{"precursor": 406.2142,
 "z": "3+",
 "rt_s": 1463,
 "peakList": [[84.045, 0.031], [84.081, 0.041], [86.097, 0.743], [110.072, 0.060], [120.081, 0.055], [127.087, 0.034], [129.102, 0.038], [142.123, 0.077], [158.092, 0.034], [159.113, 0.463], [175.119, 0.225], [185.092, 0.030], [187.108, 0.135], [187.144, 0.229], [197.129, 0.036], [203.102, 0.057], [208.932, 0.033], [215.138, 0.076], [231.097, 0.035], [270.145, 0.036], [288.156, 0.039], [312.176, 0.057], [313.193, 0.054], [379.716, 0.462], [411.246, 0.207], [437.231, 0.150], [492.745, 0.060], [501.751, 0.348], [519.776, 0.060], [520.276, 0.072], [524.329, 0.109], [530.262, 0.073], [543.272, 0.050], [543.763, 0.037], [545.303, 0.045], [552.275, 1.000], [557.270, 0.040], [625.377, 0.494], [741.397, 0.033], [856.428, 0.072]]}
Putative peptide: ITEDGREQLR 0.99
Calculated mass: 1215.6208 Da
Precursor mass error: +0.0 ppm
Share of listed intensity explained: 63%
Cleavages seen: 6 of 9
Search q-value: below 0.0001
Species: Amycolatopsis mediterranei
Residues whose order the peaks leave open: G5-R6, E7-L9
Fragment matches:
* 552.275 = y9 2+
* 86.097 = imm(L/I)
* 379.716 = y6 2+
* 501.751 = y8 2+
* 187.144 = a2
* 175.119 = y1
* 437.231 = y7 2+
* 215.138 = b2
* 856.428 = y7-NH3
* 492.745 = y8-H2O 2+
* 203.102 = int(TE-CO)
* 543.272 = y9-H2O 2+
* 545.303 = y4
* 543.763 = y9-NH3 2+
* 197.129 = b2-H2O
* 231.097 = int(TE)
* 158.092 = y1-NH3
* 741.397 = y6-NH3
* 84.045 = imm(E-H2O)
Probably mixed in: SVTIVHR (2+, m/z 406.24): b2 187.108, b3 288.156, y2 312.176, y3 411.246, y4 524.329, y5 625.377

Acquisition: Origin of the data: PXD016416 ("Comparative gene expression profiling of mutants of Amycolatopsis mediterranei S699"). Organism: Amycolatopsis mediterranei S699. Recorded for this sample: material: cells. Protein digestion was performed with trypsin. MS/MS acquired on Q Exactive.